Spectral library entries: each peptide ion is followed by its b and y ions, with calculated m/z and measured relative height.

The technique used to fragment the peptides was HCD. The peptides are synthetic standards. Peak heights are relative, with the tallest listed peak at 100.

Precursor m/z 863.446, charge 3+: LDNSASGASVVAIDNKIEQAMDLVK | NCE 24
147.113 = 2 (y1), 229.118 = 15 (b2)
246.181 = 2 (y2), 343.161 = 9 (b3)
359.265 = 3 (y3), 430.193 = 11 (b4)
474.292 = 2 (y4), 501.230 = 11 (b5)
587.829 = 1 (y10++), 588.262 = 4 (b6)
605.333 = 1 (y5), 644.850 = 3 (y11++)
645.284 = 1 (b7), 676.370 = 2 (y6)
702.364 = 5 (y12++), 716.321 = 2 (b8)
758.906 = 3 (y13++), 794.424 = 11 (y14++)
803.353 = 1 (b9), 804.428 = 2 (y7)
828.434 = 1 (b17++), 843.958 = 11 (y15++)
892.955 = 1 (b18++), 893.493 = 7 (y16++)
902.421 = 1 (b10), 933.471 = 5 (y8)
937.009 = 21 (y17++), 972.527 = 12 (y18++)
992.503 = 1 (b20++), 1001.038 = 48 (y19++)
1044.554 = 100 (y20++), 1046.555 = 3 (y9)
1058.023 = 1 (b21++), 1072.527 = 1 (b12)
1080.073 = 47 (y21++), 1123.589 = 23 (y22++)
1174.650 = 1 (y10), 1180.610 = 17 (y23++)
1185.611 = 1 (b13), 1238.123 = 12 (y24++)
1288.693 = 2 (y11), 1403.720 = 3 (y12)
1516.804 = 1 (y13), 1587.841 = 1 (y14)
1686.909 = 1 (y15)

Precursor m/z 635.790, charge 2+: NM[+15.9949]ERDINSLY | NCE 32
182.081 = 66 (y1), 262.086 = 12 (b2)
295.165 = 18 (y2), 331.632 = 7 (b5++)
388.174 = 11 (b6++), 445.195 = 44 (b7++)
488.711 = 45 (b8++), 505.251 = 2 (y8++)
547.229 = 5 (b4), 662.256 = 21 (b5)
775.340 = 40 (b6), 880.452 = 4 (y7)
889.383 = 38 (b7), 976.415 = 81 (b8)
1009.495 = 100 (y8), 1089.499 = 16 (b9)

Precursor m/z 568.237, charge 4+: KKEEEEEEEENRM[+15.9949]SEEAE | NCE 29
129.102 = 4 (b2++), 148.060 = 100 (y1)
219.098 = 31 (y2), 257.197 = 1 (b2)
348.140 = 1 (y3), 386.240 = 1 (b3)
387.187 = 3 (b6++), 451.709 = 8 (b7++)
515.282 = 2 (b4), 516.230 = 16 (b8++)
520.565 = 3 (b12+++), 569.577 = 8 (b13+++)
580.751 = 18 (b9++), 598.588 = 18 (b14+++)
641.602 = 32 (b15+++), 644.325 = 3 (b5)
645.273 = 11 (b10++), 684.616 = 33 (b16+++)
702.294 = 8 (b11++), 773.368 = 5 (b6)
780.345 = 5 (b12++), 853.862 = 9 (b13++)
897.378 = 14 (b14++), 902.410 = 5 (b7)
961.900 = 37 (b15++), 1026.421 = 32 (b16++)
1031.453 = 4 (b8), 1160.495 = 2 (b9)

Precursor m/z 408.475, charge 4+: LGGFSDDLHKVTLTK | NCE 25
147.113 = 3 (y1), 171.113 = 6 (b2)
228.134 = 2 (b3), 248.160 = 4 (y2)
313.871 = 4 (y8+++), 345.231 = 1 (y6++)
352.213 = 2 (y9+++), 361.245 = 1 (y3)
375.203 = 1 (b4), 390.556 = 1 (y10+++)
413.761 = 8 (y7++), 419.566 = 2 (y11+++)
462.292 = 4 (y4), 468.589 = 16 (y12+++)
470.303 = 6 (y8++), 487.596 = 4 (y13+++)
506.603 = 6 (y14+++), 527.816 = 10 (y9++)
561.361 = 3 (y5), 585.330 = 18 (y10++)
628.846 = 100 (y11++), 689.456 = 5 (y6)
702.380 = 17 (y12++), 730.891 = 1 (y13++)
826.515 = 3 (y7)

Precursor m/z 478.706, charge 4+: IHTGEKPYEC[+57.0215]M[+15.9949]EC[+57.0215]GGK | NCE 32
131.081 = 11 (y3++), 147.113 = 43 (y1)
204.134 = 32 (y2), 211.097 = 6 (y4++)
251.150 = 100 (b2), 261.156 = 67 (y3)
352.198 = 11 (b3), 421.186 = 68 (y4)
463.740 = 6 (b8++), 528.261 = 27 (b9++)
538.262 = 15 (b5), 550.229 = 33 (y5)
608.277 = 17 (b10++)

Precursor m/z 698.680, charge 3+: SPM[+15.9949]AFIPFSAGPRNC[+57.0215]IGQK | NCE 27
147.113 = 5 (y1), 185.092 = 7 (b2)
275.171 = 1 (y2), 332.127 = 4 (b3)
332.193 = 4 (y3), 403.165 = 11 (b4)
550.233 = 9 (b5), 594.301 = 3 (y11++)
663.317 = 7 (b6), 667.835 = 3 (y12++)
716.362 = 100 (y13++), 772.904 = 34 (y14++)
825.382 = 1 (b15++), 846.438 = 36 (y15++)
875.452 = 1 (y7), 881.956 = 36 (y16++)
955.474 = 18 (y17++), 972.504 = 2 (y8)
1029.526 = 3 (y9), 1100.563 = 3 (y10)
1187.595 = 1 (y11), 1431.716 = 9 (y13)

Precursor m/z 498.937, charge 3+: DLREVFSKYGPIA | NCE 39
203.139 = 15 (y2), 229.118 = 17 (b2)
300.192 = 14 (y3), 385.219 = 21 (b3)
514.262 = 50 (b4), 520.277 = 7 (y5)
555.795 = 4 (y10++), 569.798 = 5 (b9++)
598.309 = 100 (b10++), 613.330 = 70 (b5)
633.846 = 3 (y11++), 648.372 = 8 (y6)
735.404 = 16 (y7), 760.399 = 40 (b6)
847.431 = 29 (b7), 882.472 = 4 (y8)
975.526 = 12 (b8)

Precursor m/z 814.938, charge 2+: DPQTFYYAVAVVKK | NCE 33
147.113 = 53 (y1), 213.087 = 46 (b2)
275.208 = 61 (y2), 341.146 = 54 (b3)
374.276 = 47 (y3), 442.193 = 44 (b4)
473.345 = 28 (y4), 544.382 = 39 (y5)
589.262 = 17 (b5), 643.450 = 21 (y6)
714.487 = 52 (y7), 752.325 = 16 (b6)
757.424 = 24 (y13++), 877.551 = 77 (y8)
986.425 = 13 (b8), 1040.614 = 100 (y9)
1156.531 = 13 (b10), 1187.682 = 90 (y10)
1288.730 = 83 (y11), 1416.789 = 13 (y12)

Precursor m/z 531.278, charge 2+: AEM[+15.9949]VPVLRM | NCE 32
150.058 = 1 (y1), 201.087 = 9 (b2)
306.159 = 3 (y2), 308.186 = 4 (y5++)
348.122 = 29 (b3), 357.720 = 1 (y6++)
419.243 = 2 (y3), 431.238 = 1 (y7++)
447.191 = 2 (b4), 518.312 = 2 (y4)
544.244 = 1 (b5), 615.365 = 100 (y5)
714.433 = 19 (y6), 861.469 = 10 (y7)
990.511 = 1 (y8)

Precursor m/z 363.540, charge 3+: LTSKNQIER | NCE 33
175.119 = 100 (y1), 215.139 = 4 (b2)
304.162 = 9 (y2), 394.225 = 4 (y6++)
417.246 = 8 (y3), 437.741 = 7 (y7++)
457.751 = 3 (b8++), 545.304 = 13 (y4)
659.347 = 41 (y5), 787.442 = 11 (y6)
874.474 = 3 (y7)

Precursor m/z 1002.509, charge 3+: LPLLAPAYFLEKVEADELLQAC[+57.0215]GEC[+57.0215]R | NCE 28
175.119 = 5 (y1), 211.144 = 69 (b2)
324.228 = 100 (b3), 335.150 = 13 (y2)
341.126 = 1 (y5++), 437.312 = 39 (b4)
440.674 = 2 (y7++), 464.192 = 3 (y3)
497.216 = 2 (y8++), 508.349 = 67 (b5)
521.214 = 15 (y4), 553.758 = 1 (y9++)
605.402 = 1 (b6), 676.439 = 2 (b7)
678.900 = 1 (b12++), 681.244 = 18 (y5)
711.311 = 1 (y12++), 728.434 = 3 (b13++)
752.281 = 27 (y6), 792.955 = 2 (b14++)
828.474 = 1 (b15++), 839.503 = 3 (b8)
880.340 = 24 (y7), 885.987 = 2 (b16++)
889.414 = 2 (y15++), 950.509 = 3 (b17++)
953.935 = 1 (y16++), 986.571 = 3 (b9)
993.424 = 12 (y8), 1007.051 = 3 (b18++)
1010.477 = 1 (y17++), 1063.593 = 1 (b19++)
1084.012 = 2 (y18++), 1099.655 = 2 (b10)
1106.508 = 5 (y9), 1127.622 = 1 (b20++)
1163.141 = 1 (b21++), 1201.062 = 1 (y20++)
1228.698 = 3 (b11), 1235.551 = 6 (y10)
1249.588 = 33 (y21++), 1285.107 = 12 (y22++)
1341.649 = 6 (y23++), 1350.578 = 5 (y11)
1356.793 = 1 (b12), 1398.191 = 3 (y24++)
1421.615 = 5 (y12), 1446.717 = 1 (y25++)
1455.861 = 1 (b13), 1550.657 = 4 (y13)
1649.726 = 1 (y14)

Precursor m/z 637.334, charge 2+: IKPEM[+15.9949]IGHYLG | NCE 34
189.123 = 18 (y2), 242.186 = 46 (b2)
352.187 = 8 (y3), 461.744 = 21 (b8++)
489.246 = 19 (y4), 516.745 = 50 (y9++)
543.276 = 15 (b9++), 546.267 = 21 (y5)
580.792 = 12 (y10++), 659.351 = 13 (y6)
806.387 = 18 (y7), 922.482 = 11 (b8)
935.429 = 10 (y8), 1032.482 = 100 (y9)

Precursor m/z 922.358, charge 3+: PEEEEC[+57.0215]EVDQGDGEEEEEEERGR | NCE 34
175.119 = 16 (y1), 227.103 = 67 (b2)
232.140 = 15 (y2), 259.146 = 8 (y4++)
323.667 = 9 (y5++), 356.145 = 44 (b3)
485.188 = 20 (b4), 517.284 = 10 (y4)
614.230 = 11 (b5), 646.327 = 9 (y5)
674.784 = 100 (y11++), 760.808 = 22 (y13++)
824.838 = 83 (y14++), 882.351 = 44 (y15++)
904.412 = 8 (y7), 931.885 = 35 (y16++)
996.407 = 32 (y17++), 1076.422 = 38 (y18++)
1140.943 = 27 (y19++), 1205.465 = 22 (y20++)
1269.986 = 33 (y21++), 1334.507 = 20 (y22++)
1348.561 = 14 (y11)

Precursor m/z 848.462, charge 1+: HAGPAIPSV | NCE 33
205.118 = 3 (y2), 209.103 = 47 (b2)
266.125 = 15 (b3), 302.171 = 53 (y3)
363.178 = 1 (b4), 415.255 = 3 (y4)
434.215 = 50 (b5), 547.299 = 100 (b6)
583.345 = 3 (y6), 640.366 = 3 (y7)
644.352 = 2 (b7), 731.383 = 2 (b8)